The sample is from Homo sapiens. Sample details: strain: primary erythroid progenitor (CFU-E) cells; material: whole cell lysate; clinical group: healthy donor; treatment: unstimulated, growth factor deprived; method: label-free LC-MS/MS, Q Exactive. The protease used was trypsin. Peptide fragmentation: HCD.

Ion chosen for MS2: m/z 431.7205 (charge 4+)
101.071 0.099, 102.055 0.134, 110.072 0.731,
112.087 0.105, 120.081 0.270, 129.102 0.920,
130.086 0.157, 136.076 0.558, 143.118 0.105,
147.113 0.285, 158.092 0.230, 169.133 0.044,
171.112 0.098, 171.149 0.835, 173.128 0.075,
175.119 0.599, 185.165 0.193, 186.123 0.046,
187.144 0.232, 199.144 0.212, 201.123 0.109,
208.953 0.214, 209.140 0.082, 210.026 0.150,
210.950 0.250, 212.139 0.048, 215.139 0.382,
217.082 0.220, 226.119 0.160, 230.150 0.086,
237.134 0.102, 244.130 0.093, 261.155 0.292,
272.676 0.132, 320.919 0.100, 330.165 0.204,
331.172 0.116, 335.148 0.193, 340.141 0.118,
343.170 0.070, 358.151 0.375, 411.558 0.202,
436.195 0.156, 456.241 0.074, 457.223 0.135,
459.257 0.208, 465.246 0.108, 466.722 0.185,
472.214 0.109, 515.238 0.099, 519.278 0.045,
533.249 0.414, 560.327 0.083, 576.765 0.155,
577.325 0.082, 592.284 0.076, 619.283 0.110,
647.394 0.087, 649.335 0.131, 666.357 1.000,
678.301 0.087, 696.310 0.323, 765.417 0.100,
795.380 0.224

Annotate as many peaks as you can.
m/z 175.12: y(1)
m/z 335.15: y(2)
m/z 436.20: y(3)
m/z 533.25: y(4)
m/z 696.31: y(5)
m/z 795.38: y(6)
m/z 466.72: y(7)^2+
m/z 576.77: y(9)^2+
m/z 230.15: b(2)
m/z 459.26: b(4)
m/z 465.25: b(8)^2+
m/z 158.09: y(1)-NH3
m/z 515.24: y(4)-H2O
m/z 678.30: y(5)-H2O
m/z 340.14: y(5)-NH3^2+
m/z 212.14: b(2)-H2O
m/z 456.24: b(8)-H2O^2+
m/z 358.15: int GYH
m/z 101.07: imm. Q
m/z 110.07: imm. H
m/z 112.09: imm. R-NH3
m/z 136.08: imm. Y

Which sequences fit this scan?
1. TKQTLGYHVYPTC[+57.0215]R: confident